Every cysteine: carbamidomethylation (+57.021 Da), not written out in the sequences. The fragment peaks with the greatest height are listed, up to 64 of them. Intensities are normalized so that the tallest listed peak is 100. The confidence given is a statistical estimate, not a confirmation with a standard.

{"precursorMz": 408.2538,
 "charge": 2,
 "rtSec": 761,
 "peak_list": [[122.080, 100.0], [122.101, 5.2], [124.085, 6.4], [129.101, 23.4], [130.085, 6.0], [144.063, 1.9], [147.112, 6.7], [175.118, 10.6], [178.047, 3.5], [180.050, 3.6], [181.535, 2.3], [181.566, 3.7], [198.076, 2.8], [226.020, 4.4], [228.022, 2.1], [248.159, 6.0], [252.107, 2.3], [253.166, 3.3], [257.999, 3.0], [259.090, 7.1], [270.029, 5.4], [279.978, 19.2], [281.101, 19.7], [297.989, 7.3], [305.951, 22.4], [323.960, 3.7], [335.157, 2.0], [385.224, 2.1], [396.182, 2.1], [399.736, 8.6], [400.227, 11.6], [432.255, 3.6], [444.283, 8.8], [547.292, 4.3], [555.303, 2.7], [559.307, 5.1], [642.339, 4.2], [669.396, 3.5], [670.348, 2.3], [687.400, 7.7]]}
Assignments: 147.112 = y1 +K | 248.159 = y2 +T | 444.283 = y4 +PV | 559.307 = y5 +D | 687.400 = y6 +K | 669.396 = b6 | 129.101 = y1-H2O | 130.085 = y1-NH3 | 399.736 = precursor-NH3^2
Match: KKDPVTK
Confidence: 0.90
Modifications: none
Matched intensity: 22%
Bond coverage: 5 of 6
Taxon: Homo sapiens
Residues whose order the peaks leave open: P4-V5

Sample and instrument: Sampled organism(s): Homo sapiens. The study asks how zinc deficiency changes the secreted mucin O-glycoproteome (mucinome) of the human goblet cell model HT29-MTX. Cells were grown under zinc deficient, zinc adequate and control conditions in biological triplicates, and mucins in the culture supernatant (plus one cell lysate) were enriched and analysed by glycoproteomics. Proteins were cut into peptides with trypsin. The measurements used Orbitrap Eclipse as the mass spectrometer and HCD for fragmentation.